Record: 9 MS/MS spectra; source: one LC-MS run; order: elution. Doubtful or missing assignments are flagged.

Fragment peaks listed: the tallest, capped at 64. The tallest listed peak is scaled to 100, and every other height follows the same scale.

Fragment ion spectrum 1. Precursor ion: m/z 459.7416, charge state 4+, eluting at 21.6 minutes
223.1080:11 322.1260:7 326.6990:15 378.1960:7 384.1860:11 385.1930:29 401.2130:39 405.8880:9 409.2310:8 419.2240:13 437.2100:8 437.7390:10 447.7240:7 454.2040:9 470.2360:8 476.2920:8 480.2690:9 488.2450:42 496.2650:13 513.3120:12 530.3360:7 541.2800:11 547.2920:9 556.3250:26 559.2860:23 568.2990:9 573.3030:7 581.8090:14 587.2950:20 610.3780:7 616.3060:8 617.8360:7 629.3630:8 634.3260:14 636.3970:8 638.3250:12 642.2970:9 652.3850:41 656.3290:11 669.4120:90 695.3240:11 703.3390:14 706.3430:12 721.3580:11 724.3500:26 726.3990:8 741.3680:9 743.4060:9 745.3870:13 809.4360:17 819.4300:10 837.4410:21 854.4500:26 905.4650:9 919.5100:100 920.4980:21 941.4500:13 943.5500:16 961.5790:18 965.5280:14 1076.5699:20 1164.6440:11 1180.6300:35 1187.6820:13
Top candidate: IRDW(ox)HLKQSPASPER, probability 70%
Ions assigned:
223.1080 11 ?
322.1260 7 ?
326.6990 15 ?
378.1960 7 ?
384.1860 11 y3-NH3+
385.1930 29 ?
401.2130 39 y3+
405.8880 9 ?
409.2310 8 ?
419.2240 13 b6++
437.2100 8 ?
437.7390 10 ?
447.7240 7 ?
454.2040 9 ?
470.2360 8 y4-H2O+
476.2920 8 ?
480.2690 9 ?
488.2450 42 y4+
496.2650 13 ?
513.3120 12 ?
530.3360 7 ?
541.2800 11 y5-H2O+
547.2920 9 b8++
556.3250 26 ?
559.2860 23 y5+
568.2990 9 ?
573.3030 7 ?
581.8090 14 b9-H2O++
587.2950 20 b4+
610.3780 7 ?
616.3060 8 ?
617.8360 7 ?
629.3630 8 ?
634.3260 14 ?
636.3970 8 ?
638.3250 12 y6-H2O+
642.2970 9 ?
652.3850 41 ?
656.3290 11 y6+
669.4120 90 ?
695.3240 11 ?
703.3390 14 ?
706.3430 12 b5-H2O+
721.3580 11 ?
724.3500 26 b5+
726.3990 8 ?
741.3680 9 ?
743.4060 9 ?
745.3870 13 ?
809.4360 17 a6+
819.4300 10 b6-H2O+
837.4410 21 b6+
854.4500 26 ?
905.4650 9 ?
919.5100 100 ?
920.4980 21 ?
941.4500 13 ?
943.5500 16 ?
961.5790 18 ?
965.5280 14 b7+
1076.5699 20 b8-NH3+
1164.6440 11 ?
1180.6300 35 b9+
1187.6820 13 ?

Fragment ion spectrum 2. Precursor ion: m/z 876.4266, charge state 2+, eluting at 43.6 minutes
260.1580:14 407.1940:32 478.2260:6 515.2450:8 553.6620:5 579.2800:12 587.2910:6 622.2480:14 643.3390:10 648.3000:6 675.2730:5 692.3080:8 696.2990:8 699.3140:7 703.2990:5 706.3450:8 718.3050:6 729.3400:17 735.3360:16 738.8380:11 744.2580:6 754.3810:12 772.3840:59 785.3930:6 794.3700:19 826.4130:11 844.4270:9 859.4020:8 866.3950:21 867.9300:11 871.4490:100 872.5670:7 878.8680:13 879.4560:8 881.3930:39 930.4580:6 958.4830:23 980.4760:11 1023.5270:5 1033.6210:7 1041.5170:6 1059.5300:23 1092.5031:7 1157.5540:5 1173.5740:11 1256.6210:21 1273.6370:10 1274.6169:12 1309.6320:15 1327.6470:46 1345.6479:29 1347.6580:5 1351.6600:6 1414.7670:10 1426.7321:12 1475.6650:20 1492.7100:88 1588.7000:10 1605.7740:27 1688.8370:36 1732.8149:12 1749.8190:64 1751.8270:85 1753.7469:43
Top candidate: SAELNKEVSTNTAM(ox)IQ, probability 99%
Modified residues: oxidation on M14; Calculated mass: 1750.8407 Da; Error: -1.2 ppm; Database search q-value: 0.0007; Protein's organism: Homo sapiens
Ions assigned:
260.1580 14 y2+
407.1940 32 y3+
478.2260 6 y4+
515.2450 8 b5+
553.6620 5 ?
579.2800 12 y5+
587.2910 6 b11++
622.2480 14 ?
643.3390 10 b6+
648.3000 6 ?
675.2730 5 ?
692.3080 8 ?
696.2990 8 ?
699.3140 7 ?
703.2990 5 ?
706.3450 8 ?
718.3050 6 ?
729.3400 17 ?
735.3360 16 ?
738.8380 11 ?
744.2580 6 ?
754.3810 12 b7-H2O+
772.3840 59 b7+
785.3930 6 ?
794.3700 19 y7+
826.4130 11 ?
844.4270 9 p-CH4SO++
859.4020 8 ?
866.3950 21 ?
867.9300 11 ?
871.4490 100 b8+
872.5670 7 ?
878.8680 13 ?
879.4560 8 ?
881.3930 39 y8+
930.4580 6 ?
958.4830 23 b9+
980.4760 11 y9+
1023.5270 5 ?
1033.6210 7 ?
1041.5170 6 b10-H2O+
1059.5300 23 b10+
1092.5031 7 ?
1157.5540 5 ?
1173.5740 11 b11+
1256.6210 21 b12-H2O+
1273.6370 10 ?
1274.6169 12 b12+
1309.6320 15 ?
1327.6470 46 b13-H2O+
1345.6479 29 b13+
1347.6580 5 ?
1351.6600 6 y12+
1414.7670 10 ?
1426.7321 12 ?
1475.6650 20 b14-NH3+
1492.7100 88 b14+
1588.7000 10 ?
1605.7740 27 b15+
1688.8370 36 ?
1732.8149 12 ?
1749.8190 64 ?
1751.8270 85 ?
1753.7469 43 ?

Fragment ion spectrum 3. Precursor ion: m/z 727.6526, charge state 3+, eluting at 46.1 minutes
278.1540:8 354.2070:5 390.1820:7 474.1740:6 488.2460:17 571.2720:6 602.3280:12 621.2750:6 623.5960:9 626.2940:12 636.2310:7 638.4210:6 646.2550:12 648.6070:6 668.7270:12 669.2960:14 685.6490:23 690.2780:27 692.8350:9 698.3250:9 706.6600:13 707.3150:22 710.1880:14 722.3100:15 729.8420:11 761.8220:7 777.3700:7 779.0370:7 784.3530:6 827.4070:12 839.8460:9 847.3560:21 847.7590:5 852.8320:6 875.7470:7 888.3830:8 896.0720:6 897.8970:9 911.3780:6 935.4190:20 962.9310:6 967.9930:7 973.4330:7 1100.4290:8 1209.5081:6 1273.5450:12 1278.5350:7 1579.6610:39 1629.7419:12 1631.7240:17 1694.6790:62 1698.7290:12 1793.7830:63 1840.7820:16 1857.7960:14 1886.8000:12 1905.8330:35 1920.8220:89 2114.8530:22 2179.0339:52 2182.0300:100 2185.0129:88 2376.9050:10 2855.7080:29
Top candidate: unknown

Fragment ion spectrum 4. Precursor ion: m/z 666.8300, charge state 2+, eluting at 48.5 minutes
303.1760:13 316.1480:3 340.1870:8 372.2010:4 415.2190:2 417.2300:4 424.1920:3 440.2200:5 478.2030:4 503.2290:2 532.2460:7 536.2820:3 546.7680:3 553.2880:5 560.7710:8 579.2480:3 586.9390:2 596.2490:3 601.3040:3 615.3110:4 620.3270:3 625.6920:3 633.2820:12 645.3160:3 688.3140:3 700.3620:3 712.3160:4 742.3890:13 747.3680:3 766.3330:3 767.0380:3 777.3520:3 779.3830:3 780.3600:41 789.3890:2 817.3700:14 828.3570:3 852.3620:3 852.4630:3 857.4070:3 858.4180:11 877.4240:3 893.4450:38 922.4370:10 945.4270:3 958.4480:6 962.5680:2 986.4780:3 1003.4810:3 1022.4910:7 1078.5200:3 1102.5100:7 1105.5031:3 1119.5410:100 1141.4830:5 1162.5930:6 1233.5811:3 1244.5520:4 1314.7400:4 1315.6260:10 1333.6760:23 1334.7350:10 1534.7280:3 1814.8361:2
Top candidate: VNPEIFTNN(deam)QR, probability 85%; or VNPEIFTN(deam)NQR, probability 15%
The site of the modification is ambiguous.
Modified residues: deamidation on N9; Calculated mass: 1331.6470 Da; Error: -1.1 ppm; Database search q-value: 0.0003; Protein's organism: Homo sapiens
Ions assigned for the first candidate:
303.1760 13 y2+
316.1480 3 ?
340.1870 8 internal PEI
372.2010 4 ?
415.2190 2 ?
417.2300 4 ?
424.1920 3 ?
440.2200 5 ?
478.2030 4 ?
503.2290 2 y8-NH3++
532.2460 7 y4+
536.2820 3 ?
546.7680 3 ?
553.2880 5 ?
560.7710 8 ?
579.2480 3 ?
586.9390 2 ?
596.2490 3 ?
601.3040 3 ?
615.3110 4 ?
620.3270 3 ?
625.6920 3 ?
633.2820 12 ?
645.3160 3 ?
688.3140 3 ?
700.3620 3 b6+
712.3160 4 ?
742.3890 13 ?
747.3680 3 ?
766.3330 3 ?
767.0380 3 ?
777.3520 3 ?
779.3830 3 ?
780.3600 41 y6+
789.3890 2 ?
817.3700 14 ?
828.3570 3 ?
852.3620 3 ?
852.4630 3 ?
857.4070 3 ?
858.4180 11 ?
877.4240 3 ?
893.4450 38 y7+
922.4370 10 ?
945.4270 3 ?
958.4480 6 ?
962.5680 2 ?
986.4780 3 ?
1003.4810 3 ?
1022.4910 7 y8+
1078.5200 3 ?
1102.5100 7 y9-NH3+
1105.5031 3 ?
1119.5410 100 y9+
1141.4830 5 ?
1162.5930 6 ?
1233.5811 3 y10+
1244.5520 4 ?
1314.7400 4 ?
1315.6260 10 ?
1333.6760 23 ?
1334.7350 10 ?
1534.7280 3 ?
1814.8361 2 ?

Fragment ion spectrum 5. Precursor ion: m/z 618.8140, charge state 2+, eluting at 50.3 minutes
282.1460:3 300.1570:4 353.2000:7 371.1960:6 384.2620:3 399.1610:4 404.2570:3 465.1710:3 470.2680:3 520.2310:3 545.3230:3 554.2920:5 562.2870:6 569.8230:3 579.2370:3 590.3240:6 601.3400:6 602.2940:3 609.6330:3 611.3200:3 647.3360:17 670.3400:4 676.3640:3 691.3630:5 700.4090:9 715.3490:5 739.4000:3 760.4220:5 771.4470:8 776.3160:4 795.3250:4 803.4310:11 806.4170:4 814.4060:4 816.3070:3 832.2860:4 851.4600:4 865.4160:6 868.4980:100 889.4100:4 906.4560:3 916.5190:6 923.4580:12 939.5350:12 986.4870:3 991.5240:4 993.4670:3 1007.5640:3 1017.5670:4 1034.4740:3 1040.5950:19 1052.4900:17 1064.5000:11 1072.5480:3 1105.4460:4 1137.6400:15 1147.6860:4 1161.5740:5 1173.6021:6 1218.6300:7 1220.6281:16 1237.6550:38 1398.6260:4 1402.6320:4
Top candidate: AIEM(diox)LGGELGSK, probability 40%
Ions assigned:
282.1460 3 ?
300.1570 4 ?
353.2000 7 ?
371.1960 6 ?
384.2620 3 ?
399.1610 4 ?
404.2570 3 y4+
465.1710 3 ?
470.2680 3 ?
520.2310 3 ?
545.3230 3 ?
554.2920 5 ?
562.2870 6 ?
569.8230 3 ?
579.2370 3 ?
590.3240 6 y6+
601.3400 6 ?
602.2940 3 ?
609.6330 3 ?
611.3200 3 ?
647.3360 17 y7+
670.3400 4 ?
676.3640 3 ?
691.3630 5 ?
700.4090 9 ?
715.3490 5 ?
739.4000 3 ?
760.4220 5 y8+
771.4470 8 ?
776.3160 4 ?
795.3250 4 ?
803.4310 11 ?
806.4170 4 ?
814.4060 4 ?
816.3070 3 ?
832.2860 4 ?
851.4600 4 ?
865.4160 6 ?
868.4980 100 ?
889.4100 4 ?
906.4560 3 ?
916.5190 6 ?
923.4580 12 y9+
939.5350 12 ?
986.4870 3 ?
991.5240 4 ?
993.4670 3 ?
1007.5640 3 ?
1017.5670 4 ?
1034.4740 3 y10-H2O+
1040.5950 19 ?
1052.4900 17 y10+
1064.5000 11 ?
1072.5480 3 ?
1105.4460 4 ?
1137.6400 15 ?
1147.6860 4 ?
1161.5740 5 ?
1173.6021 6 ?
1218.6300 7 ?
1220.6281 16 ?
1237.6550 38 ?
1398.6260 4 ?
1402.6320 4 ?

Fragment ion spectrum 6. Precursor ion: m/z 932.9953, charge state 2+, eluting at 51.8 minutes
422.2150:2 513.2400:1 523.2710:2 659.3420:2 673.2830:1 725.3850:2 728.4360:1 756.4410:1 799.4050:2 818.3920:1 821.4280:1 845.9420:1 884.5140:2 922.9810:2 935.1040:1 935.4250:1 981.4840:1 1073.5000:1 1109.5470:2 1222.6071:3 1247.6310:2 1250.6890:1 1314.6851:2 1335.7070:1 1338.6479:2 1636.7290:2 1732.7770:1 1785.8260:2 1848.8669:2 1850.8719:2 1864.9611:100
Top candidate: TKWNLLQQQTTTTSSK, probability 90%
Modified residues: none; Calculated mass: 1863.9690 Da; Error: +3.8 ppm; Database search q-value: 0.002; Protein's organism: Homo sapiens
Ions assigned:
422.2150 2 ?
513.2400 1 b4-NH3+
523.2710 2 y5+
659.3420 2 y12-H2O++
673.2830 1 ?
725.3850 2 y13++
728.4360 1 ?
756.4410 1 b6+
799.4050 2 ?
818.3920 1 ?
821.4280 1 ?
845.9420 1 ?
884.5140 2 b7+
922.9810 2 ?
935.1040 1 ?
935.4250 1 ?
981.4840 1 y9+
1073.5000 1 ?
1109.5470 2 y10+
1222.6071 3 y11+
1247.6310 2 ?
1250.6890 1 ?
1314.6851 2 ?
1335.7070 1 y12+
1338.6479 2 ?
1636.7290 2 ?
1732.7770 1 ?
1785.8260 2 ?
1848.8669 2 ?
1850.8719 2 ?
1864.9611 100 ?

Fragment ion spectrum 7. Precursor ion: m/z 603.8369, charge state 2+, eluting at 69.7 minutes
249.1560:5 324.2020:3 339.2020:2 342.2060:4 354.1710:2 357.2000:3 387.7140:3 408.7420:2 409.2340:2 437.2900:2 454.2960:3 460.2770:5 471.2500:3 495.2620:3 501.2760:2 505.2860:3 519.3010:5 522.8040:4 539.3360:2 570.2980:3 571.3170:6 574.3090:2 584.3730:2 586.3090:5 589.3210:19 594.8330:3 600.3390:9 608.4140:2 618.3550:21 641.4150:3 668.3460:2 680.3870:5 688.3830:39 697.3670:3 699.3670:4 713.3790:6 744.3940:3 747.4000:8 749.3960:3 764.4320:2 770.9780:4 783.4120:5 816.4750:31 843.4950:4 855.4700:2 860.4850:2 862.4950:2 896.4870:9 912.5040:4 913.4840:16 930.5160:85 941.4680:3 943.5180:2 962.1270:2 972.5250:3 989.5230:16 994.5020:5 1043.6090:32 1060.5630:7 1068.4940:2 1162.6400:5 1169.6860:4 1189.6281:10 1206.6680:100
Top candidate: YLNKVELEAK, probability 99%
Modified residues: none; Calculated mass: 1205.6656 Da; Error: -5.3 ppm; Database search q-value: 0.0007; Protein's organism: Homo sapiens
Ions assigned:
249.1560 5 a2+
324.2020 3 ?
339.2020 2 ?
342.2060 4 ?
354.1710 2 ?
357.2000 3 ?
387.7140 3 ?
408.7420 2 y7++
409.2340 2 ?
437.2900 2 ?
454.2960 3 ?
460.2770 5 y4+
471.2500 3 internal NKVE
495.2620 3 b8++
501.2760 2 b4-H2O+
505.2860 3 ?
519.3010 5 b4+
522.8040 4 ?
539.3360 2 ?
570.2980 3 ?
571.3170 6 y5-H2O+
574.3090 2 ?
584.3730 2 ?
586.3090 5 ?
589.3210 19 y5+
594.8330 3 p-H2O++
600.3390 9 b5-H2O+
608.4140 2 ?
618.3550 21 b5+
641.4150 3 ?
668.3460 2 ?
680.3870 5 ?
688.3830 39 y6+
697.3670 3 ?
699.3670 4 ?
713.3790 6 ?
744.3940 3 ?
747.4000 8 b6+
749.3960 3 ?
764.4320 2 ?
770.9780 4 ?
783.4120 5 ?
816.4750 31 y7+
843.4950 4 ?
855.4700 2 ?
860.4850 2 b7+
862.4950 2 ?
896.4870 9 ?
912.5040 4 y8-H2O+
913.4840 16 y8-NH3+
930.5160 85 y8+
941.4680 3 ?
943.5180 2 ?
962.1270 2 ?
972.5250 3 ?
989.5230 16 b8+
994.5020 5 ?
1043.6090 32 y9+
1060.5630 7 b9+
1068.4940 2 ?
1162.6400 5 ?
1169.6860 4 ?
1189.6281 10 ?
1206.6680 100 p+

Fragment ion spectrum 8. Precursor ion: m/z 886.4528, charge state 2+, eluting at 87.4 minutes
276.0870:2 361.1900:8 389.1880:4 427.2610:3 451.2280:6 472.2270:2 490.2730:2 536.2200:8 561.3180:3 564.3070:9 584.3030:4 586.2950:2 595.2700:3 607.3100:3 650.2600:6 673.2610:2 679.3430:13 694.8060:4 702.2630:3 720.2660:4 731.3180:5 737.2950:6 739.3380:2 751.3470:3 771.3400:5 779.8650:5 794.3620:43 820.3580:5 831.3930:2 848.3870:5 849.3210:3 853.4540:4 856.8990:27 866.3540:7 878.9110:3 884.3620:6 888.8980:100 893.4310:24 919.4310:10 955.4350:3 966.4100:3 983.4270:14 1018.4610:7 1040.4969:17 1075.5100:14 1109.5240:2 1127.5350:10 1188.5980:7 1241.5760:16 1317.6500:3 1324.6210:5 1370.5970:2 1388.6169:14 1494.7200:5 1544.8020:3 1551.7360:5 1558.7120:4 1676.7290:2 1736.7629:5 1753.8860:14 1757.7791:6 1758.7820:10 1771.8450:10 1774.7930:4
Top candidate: QVNLEIGVNN(deam)EAPFAR, probability 30%; or QVNLEIGVN(deam)NEAPFAR, probability 25%
The site of the modification is ambiguous.
Ions assigned for the first candidate:
276.0870 2 ?
361.1900 8 ?
389.1880 4 ?
427.2610 3 ?
451.2280 6 ?
472.2270 2 ?
490.2730 2 y4+
536.2200 8 ?
561.3180 3 y5+
564.3070 9 ?
584.3030 4 b5+
586.2950 2 y11-NH3++
595.2700 3 ?
607.3100 3 ?
650.2600 6 ?
673.2610 2 ?
679.3430 13 ?
694.8060 4 ?
702.2630 3 ?
720.2660 4 ?
731.3180 5 ?
737.2950 6 ?
739.3380 2 ?
751.3470 3 ?
771.3400 5 ?
779.8650 5 ?
794.3620 43 ?
820.3580 5 ?
831.3930 2 ?
848.3870 5 ?
849.3210 3 ?
853.4540 4 ?
856.8990 27 ?
866.3540 7 ?
878.9110 3 ?
884.3620 6 ?
888.8980 100 ?
893.4310 24 ?
919.4310 10 y8+
955.4350 3 ?
966.4100 3 ?
983.4270 14 ?
1018.4610 7 ?
1040.4969 17 ?
1075.5100 14 y10+
1109.5240 2 ?
1127.5350 10 ?
1188.5980 7 y11+
1241.5760 16 ?
1317.6500 3 y12+
1324.6210 5 ?
1370.5970 2 ?
1388.6169 14 ?
1494.7200 5 ?
1544.8020 3 ?
1551.7360 5 ?
1558.7120 4 ?
1676.7290 2 ?
1736.7629 5 ?
1753.8860 14 ?
1757.7791 6 ?
1758.7820 10 ?
1771.8450 10 ?
1774.7930 4 ?

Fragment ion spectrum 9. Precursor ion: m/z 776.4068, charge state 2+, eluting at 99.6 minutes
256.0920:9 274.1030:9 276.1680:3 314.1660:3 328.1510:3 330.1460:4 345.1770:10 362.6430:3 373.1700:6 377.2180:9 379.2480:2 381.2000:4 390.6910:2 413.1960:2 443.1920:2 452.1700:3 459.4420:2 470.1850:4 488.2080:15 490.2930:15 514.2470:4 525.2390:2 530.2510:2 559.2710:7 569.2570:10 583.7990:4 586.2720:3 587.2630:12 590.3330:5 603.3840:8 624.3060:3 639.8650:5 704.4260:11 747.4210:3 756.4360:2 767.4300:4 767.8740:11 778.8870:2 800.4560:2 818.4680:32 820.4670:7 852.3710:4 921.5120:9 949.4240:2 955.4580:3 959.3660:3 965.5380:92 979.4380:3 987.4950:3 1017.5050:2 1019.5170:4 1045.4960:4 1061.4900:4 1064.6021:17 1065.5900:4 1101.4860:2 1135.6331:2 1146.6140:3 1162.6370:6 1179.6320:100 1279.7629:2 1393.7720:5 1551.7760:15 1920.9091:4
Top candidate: GTDVN(deam)VFNTILTTR, probability 99%
Modified residues: deamidation on N5; Calculated mass: 1550.7940 Da; Error: +3.2 ppm; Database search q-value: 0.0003; Protein's organism: Homo sapiens
Ions assigned:
256.0920 9 b3-H2O+
274.1030 9 b3+
276.1680 3 y2+
314.1660 3 ?
328.1510 3 ?
330.1460 4 ?
345.1770 10 a4+
362.6430 3 ?
373.1700 6 b4+
377.2180 9 y3+
379.2480 2 ?
381.2000 4 ?
390.6910 2 ?
413.1960 2 ?
443.1920 2 ?
452.1700 3 ?
459.4420 2 ?
470.1850 4 b5-H2O+
488.2080 15 b5+
490.2930 15 y4+
514.2470 4 ?
525.2390 2 ?
530.2510 2 ?
559.2710 7 a6+
569.2570 10 b6-H2O+
583.7990 4 ?
586.2720 3 ?
587.2630 12 b6+
590.3330 5 y10++
603.3840 8 y5+
624.3060 3 ?
639.8650 5 y11++
704.4260 11 y6+
747.4210 3 ?
756.4360 2 ?
767.4300 4 ?
767.8740 11 ?
778.8870 2 ?
800.4560 2 y7-H2O+
818.4680 32 y7+
820.4670 7 ?
852.3710 4 ?
921.5120 9 ?
949.4240 2 b9+
955.4580 3 ?
959.3660 3 ?
965.5380 92 y8+
979.4380 3 ?
987.4950 3 ?
1017.5050 2 ?
1019.5170 4 ?
1045.4960 4 b10-NH3+
1061.4900 4 ?
1064.6021 17 y9+
1065.5900 4 ?
1101.4860 2 ?
1135.6331 2 ?
1146.6140 3 ?
1162.6370 6 ?
1179.6320 100 y10+
1279.7629 2 ?
1393.7720 5 ?
1551.7760 15 ?
1920.9091 4 ?

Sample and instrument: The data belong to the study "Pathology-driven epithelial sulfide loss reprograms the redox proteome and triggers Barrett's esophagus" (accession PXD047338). Species of origin: Homo sapiens. Sample conditions: material: esophageal biopsy. Proteins were digested with trypsin. MS used: timsTOF Pro 2.